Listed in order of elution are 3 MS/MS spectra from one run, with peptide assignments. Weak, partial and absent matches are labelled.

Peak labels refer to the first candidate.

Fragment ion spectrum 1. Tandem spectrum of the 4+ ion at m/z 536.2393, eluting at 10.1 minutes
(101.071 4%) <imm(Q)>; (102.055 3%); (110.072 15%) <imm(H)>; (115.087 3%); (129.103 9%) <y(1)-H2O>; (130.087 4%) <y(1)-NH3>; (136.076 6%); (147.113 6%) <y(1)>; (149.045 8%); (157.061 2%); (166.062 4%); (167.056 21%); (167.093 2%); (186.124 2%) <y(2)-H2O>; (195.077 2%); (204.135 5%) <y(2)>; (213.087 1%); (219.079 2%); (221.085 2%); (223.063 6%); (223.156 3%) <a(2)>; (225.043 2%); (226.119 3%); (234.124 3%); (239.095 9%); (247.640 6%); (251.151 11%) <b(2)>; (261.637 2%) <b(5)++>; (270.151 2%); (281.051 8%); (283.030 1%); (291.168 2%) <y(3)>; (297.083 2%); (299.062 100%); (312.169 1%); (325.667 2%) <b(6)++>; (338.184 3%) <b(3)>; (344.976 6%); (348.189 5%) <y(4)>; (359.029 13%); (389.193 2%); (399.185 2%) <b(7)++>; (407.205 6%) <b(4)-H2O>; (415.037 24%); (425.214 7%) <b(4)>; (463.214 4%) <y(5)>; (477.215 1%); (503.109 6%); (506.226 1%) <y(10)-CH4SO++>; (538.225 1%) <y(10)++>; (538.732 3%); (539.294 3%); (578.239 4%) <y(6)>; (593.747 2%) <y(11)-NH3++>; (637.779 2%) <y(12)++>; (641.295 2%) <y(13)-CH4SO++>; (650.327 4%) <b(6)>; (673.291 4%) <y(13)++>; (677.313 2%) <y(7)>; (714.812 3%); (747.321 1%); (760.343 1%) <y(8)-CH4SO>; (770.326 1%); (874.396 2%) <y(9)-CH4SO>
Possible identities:
#1 LHSSPQM[Oxidation]AAQHNM[Oxidation]VDDGSGK (99%)
Modifications: oxidation on M7 and oxidation on M13
Precursor error: +0.7 ppm
Explained intensity: 31%
Bonds covered: 15 of 19
Measured neutral mass: 2140.928 Da

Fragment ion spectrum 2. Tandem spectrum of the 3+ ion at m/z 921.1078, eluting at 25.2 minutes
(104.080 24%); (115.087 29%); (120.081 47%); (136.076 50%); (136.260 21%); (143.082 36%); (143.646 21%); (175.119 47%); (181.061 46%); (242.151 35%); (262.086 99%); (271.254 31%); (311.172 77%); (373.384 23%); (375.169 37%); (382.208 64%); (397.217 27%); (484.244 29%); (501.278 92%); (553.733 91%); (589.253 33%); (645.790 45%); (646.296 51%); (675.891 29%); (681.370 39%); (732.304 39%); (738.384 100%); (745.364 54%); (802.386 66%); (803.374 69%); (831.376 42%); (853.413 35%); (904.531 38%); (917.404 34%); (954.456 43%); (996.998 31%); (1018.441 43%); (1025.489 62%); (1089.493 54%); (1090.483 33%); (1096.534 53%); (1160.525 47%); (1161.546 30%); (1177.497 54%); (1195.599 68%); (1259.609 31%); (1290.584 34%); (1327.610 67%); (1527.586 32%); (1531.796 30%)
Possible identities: no peptide assigned
Measured neutral mass: 2760.302 Da

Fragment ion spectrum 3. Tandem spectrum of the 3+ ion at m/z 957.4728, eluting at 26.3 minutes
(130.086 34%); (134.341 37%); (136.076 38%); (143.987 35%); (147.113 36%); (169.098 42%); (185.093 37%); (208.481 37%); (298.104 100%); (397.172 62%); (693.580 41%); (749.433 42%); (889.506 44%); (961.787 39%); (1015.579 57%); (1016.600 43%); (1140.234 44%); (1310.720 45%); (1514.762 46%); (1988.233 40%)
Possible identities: none found
Measured neutral mass: 2869.397 Da

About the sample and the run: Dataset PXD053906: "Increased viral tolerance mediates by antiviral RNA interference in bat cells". The sample analysed here came from Pteropus alecto. The study asks whether bat cells use antiviral RNA interference and how Dicer and pattern-recognition receptors such as RIG-I engage viral double-stranded RNA. Bat kidney cells (PaKi) were infected with Sindbis virus, and dsRNA-bound proteins were pulled down with the J2 anti-dsRNA antibody or control IgG, in triplicate, for proteomic comparison. PaKi cells infected with SINV-GFP (MOI 0.5, 24 h); lysates immunoprecipitated with J2 anti-dsRNA or IgG on Protein A/G beads, eluted in SDS buffer; nanoLC-MS/MS on Easy-nLC 1000 with Q Exactive; label-free intensity quantification. For digestion, trypsin was used. Instrument = Q Exactive HF; fragmentation = HCD.